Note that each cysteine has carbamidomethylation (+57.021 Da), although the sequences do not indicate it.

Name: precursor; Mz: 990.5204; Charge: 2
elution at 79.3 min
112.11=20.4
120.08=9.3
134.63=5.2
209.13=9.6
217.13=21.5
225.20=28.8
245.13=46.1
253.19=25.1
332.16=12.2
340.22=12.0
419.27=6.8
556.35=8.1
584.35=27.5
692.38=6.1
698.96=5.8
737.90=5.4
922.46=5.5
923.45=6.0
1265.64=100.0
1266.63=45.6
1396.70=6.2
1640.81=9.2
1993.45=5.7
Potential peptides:
* [+26.0157]-LLSPFMPFVTEELFQR, tentative
Interpreted peaks:
  112.11 a1
  120.08 imm F
  217.13 internal PF-CO
  225.20 a2
  245.13 internal PF
  253.19 b2
  332.16 internal SPF
  340.22 b3
  419.27 b4-H2O
  556.35 a5
  584.35 b5
  692.38 y5
  922.46 y7
  1265.64 y10
  1396.70 y11
  1640.81 y13

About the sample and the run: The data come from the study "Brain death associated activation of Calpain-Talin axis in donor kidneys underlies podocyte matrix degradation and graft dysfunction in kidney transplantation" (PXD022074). The biological material was derived from Homo sapiens. Recorded for this sample: run type: fraction series; material: kidney cortex biopsy, pooled; fraction: gel slice 06. enzyme=trypsin. Instrument: Q Exactive HF.